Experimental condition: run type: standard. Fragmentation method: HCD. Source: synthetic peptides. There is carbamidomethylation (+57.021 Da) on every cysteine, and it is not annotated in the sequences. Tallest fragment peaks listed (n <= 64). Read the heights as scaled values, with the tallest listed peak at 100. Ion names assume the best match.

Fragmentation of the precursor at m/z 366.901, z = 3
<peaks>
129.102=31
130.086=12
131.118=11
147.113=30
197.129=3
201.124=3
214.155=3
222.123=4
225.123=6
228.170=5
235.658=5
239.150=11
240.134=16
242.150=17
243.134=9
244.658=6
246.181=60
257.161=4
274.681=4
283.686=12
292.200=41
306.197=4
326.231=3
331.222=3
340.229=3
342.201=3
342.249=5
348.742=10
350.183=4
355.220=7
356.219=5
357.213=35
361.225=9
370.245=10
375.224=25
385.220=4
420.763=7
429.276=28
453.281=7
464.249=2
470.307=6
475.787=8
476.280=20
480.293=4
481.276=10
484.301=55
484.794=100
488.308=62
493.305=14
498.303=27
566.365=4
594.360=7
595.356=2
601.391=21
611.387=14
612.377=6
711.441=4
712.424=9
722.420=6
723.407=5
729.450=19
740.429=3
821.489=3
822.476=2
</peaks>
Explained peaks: {"y1": 147.113, "y2": 246.181, "y3": 375.224, "y4": 488.308, "y4++": 244.658, "y5": 601.391, "y6": 729.450, "y7++": 429.276, "y8++": 493.305, "b2": 242.150, "b3": 370.245, "b4": 498.303, "b5": 611.387, "b5++": 306.197, "y1-H2O": 129.102, "y1-NH3": 130.086, "y2-H2O": 228.170, "y3-H2O": 357.213, "y6-H2O": 711.441, "y6-NH3": 712.424, "y6-H2O++": 356.219, "y7-NH3++": 420.763, "y8-H2O++": 484.301, "y8-NH3++": 484.794, "b2-NH3": 225.123, "b4-H2O": 480.293, "b4-NH3": 481.276, "b5-NH3": 594.360, "a2": 214.155, "a3": 342.249, "a4": 470.307, "p-NH3+++": 361.225, "int LE": 243.134, "int QK": 257.161, "int LEV": 342.201, "int QKQ": 385.220}
Match: LQKQILEVK (prob. 0.99)
Monoisotopic mass: 1097.6808 Da; Share of listed intensity explained: 76%; Cleavages seen: 8 of 8; Observed mass: 1097.681 Da